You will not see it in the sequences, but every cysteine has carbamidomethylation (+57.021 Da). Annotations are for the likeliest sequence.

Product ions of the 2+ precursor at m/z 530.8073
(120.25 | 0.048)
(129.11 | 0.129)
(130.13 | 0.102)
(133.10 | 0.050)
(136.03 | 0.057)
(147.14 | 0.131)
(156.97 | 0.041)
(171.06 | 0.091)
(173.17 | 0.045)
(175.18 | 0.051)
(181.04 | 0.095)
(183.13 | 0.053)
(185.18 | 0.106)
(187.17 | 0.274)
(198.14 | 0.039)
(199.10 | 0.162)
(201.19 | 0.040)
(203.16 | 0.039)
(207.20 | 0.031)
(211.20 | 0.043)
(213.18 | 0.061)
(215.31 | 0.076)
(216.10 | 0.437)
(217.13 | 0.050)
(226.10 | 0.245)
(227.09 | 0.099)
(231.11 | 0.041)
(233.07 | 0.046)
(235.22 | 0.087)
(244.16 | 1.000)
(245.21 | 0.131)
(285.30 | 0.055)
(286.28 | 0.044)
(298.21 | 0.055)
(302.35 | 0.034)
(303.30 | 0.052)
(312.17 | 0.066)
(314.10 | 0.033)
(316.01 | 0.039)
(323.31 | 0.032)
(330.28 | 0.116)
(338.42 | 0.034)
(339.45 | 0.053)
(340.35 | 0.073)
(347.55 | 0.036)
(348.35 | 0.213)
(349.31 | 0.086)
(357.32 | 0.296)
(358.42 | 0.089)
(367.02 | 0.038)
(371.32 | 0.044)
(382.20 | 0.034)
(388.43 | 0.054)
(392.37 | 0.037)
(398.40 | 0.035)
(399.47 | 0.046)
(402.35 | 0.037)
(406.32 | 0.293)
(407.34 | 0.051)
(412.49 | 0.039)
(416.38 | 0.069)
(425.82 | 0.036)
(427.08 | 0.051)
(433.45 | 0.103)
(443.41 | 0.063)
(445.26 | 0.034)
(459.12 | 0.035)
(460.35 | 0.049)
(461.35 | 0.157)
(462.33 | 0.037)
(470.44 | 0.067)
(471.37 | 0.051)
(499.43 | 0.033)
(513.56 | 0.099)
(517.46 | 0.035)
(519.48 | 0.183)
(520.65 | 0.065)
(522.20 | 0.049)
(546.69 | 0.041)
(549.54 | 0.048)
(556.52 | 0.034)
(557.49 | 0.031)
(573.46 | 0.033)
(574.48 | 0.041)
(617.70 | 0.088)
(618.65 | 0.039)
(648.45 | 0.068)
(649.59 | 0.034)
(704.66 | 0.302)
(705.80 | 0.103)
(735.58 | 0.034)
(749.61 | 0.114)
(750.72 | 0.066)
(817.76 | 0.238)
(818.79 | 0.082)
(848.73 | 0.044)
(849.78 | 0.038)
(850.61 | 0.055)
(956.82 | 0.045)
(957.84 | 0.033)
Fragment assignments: 120.25 is imm(F); 129.11 is y1-H2O; 147.14 is y1; 216.10 is a2; 226.10 is b2-H2O or y2-H2O; 244.16 is b2 or y2; 357.32 is b3 or y3; 470.44 is y4; 573.46 is b5-H2O; 617.70 is y5; 618.65 is y5 isotope; 704.66 is y6; 705.80 is y6 isotope; 817.76 is y7 or b7
Proposed peptides: {"NELSFILPK": 0.99}
PTMs: none; Chemical formula: C50H81N11O14; Matched intensity: 36%; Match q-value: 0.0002

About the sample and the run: Species of origin: Sus scrofa domesticus. Extracellular vesicles isolated from seminal plasma by differential ultracentrifugation and 0.22 µm filtration; lysed in 8 M urea, reduced, alkylated, trypsin-digested by FASP; C18 nano-LC with 12-step separation on Orbitrap Fusion, data-dependent MS/MS. Enzyme: trypsin. Mass spectrometer: Orbitrap Fusion. Fragmentation method: HCD. Low-resolution MS/MS; allow 0.5 m/z on fragment masses.